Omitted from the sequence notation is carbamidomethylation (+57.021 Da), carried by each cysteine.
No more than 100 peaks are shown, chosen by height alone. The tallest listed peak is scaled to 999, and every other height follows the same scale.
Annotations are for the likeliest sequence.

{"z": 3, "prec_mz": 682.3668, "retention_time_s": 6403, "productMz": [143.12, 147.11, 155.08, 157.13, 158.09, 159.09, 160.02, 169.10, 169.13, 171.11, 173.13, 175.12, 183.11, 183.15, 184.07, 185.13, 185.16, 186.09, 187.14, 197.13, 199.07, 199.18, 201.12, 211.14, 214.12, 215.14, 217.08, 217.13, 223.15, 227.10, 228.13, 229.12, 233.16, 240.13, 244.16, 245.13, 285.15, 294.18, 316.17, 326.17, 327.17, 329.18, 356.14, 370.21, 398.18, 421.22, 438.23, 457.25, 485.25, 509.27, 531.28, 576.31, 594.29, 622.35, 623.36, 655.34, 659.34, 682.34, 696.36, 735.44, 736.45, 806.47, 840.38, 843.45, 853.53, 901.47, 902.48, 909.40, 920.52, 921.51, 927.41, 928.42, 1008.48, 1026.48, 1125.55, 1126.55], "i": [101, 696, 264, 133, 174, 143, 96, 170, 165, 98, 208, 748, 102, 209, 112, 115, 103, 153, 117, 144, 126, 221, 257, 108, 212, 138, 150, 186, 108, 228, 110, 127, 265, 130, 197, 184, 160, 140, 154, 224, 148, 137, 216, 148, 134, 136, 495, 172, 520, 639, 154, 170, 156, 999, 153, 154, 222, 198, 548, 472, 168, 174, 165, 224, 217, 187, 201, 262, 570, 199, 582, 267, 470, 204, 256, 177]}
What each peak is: 147.11 y1 | 157.13 internal AL-CO | 158.09 internal NA-CO | 185.13 internal AL | 186.09 internal NA | 199.07 internal ES-H2O | 214.12 internal VN | 217.08 internal ES | 227.10 internal PE | 285.15 internal VNA | 294.18 y2 | 329.18 internal LASG | 356.14 internal PEE | 438.23 y4 | 457.25 a4 | 485.25 b4 | 509.27 y5 | 622.35 y6 | 623.36 y6 iso1 | 735.44 y7 | 736.45 y7 iso1 | 806.47 y8 | 840.38 b7 | 909.40 b8-H2O | 920.52 y9 | 921.51 y9 iso1 | 927.41 b8 | 928.42 b8 iso1 | 1008.48 b9-H2O | 1026.48 b9 | 1125.55 b10 | 1126.55 b10 iso1
Best match: AYLHPEESVVNALLASGFK (good)
PTMs: none; Formula: C94H145N23O28; Calculated monoisotopic mass: 2044.0629 Da; Bond coverage: 12 of 18; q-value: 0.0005; Residues whose order the peaks leave open: A1-H4, P5-E7, S16-G17

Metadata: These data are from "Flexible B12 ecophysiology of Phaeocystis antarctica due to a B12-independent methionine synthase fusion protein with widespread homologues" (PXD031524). The sample is from Phaeocystis antarctica. Digestion of the proteins employed trypsin. Instrument of acquisition: Q Exactive.